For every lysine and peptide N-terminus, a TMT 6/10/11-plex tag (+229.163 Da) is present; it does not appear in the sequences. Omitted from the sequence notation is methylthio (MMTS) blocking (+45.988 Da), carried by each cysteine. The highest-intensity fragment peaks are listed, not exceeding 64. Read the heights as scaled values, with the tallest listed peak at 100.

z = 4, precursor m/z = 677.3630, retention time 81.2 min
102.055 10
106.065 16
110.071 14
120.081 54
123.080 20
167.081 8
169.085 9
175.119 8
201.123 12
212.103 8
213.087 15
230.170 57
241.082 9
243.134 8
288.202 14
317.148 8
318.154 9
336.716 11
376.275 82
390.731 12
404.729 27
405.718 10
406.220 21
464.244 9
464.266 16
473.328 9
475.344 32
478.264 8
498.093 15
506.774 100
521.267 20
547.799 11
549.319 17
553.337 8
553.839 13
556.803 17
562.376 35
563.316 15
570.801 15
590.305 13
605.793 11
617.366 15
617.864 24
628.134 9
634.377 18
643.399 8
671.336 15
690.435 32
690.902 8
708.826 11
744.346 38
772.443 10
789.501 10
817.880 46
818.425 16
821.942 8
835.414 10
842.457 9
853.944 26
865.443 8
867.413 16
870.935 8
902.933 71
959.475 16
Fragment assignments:
376.275,y1
475.344,y2
562.376,y3
690.435,y4
789.501,y5
708.826,b8++
744.346,b9++
817.880,b10++
867.413,b11++
902.933,b12++
959.475,b13++
336.716,y4-H2O++
818.425,b11-H3PO4++
853.944,b12-H3PO4++
643.399,int(VKDA)
102.055,imm. E
120.081,imm. F
230.170,tag ion
Peptide candidates:
1. EM[+15.9949]S[+79.9663]GDVKDAFVAIVQSVK	0.99
Molecular formula: C108[13C]12H200N24[15N]3O38PS | Backbone bonds with an ion: 10 of 17 | Protein: Annexin A6 (Anxa6, P14824) | Species: Mus musculus | Order not fixed by the main ion series: E1-D8

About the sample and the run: Sample organism: Mus musculus. Sample details: strain: C57BL/6J; material: quadriceps muscle; extract: TiO2 phosphopeptide enrichment (acetyl-lysine flow-through); sex: female; mixed groups: young, aged, aged + Corylin, pooled reference. The proteins had been digested by trypsin. MS instrument: Orbitrap Fusion Lumos.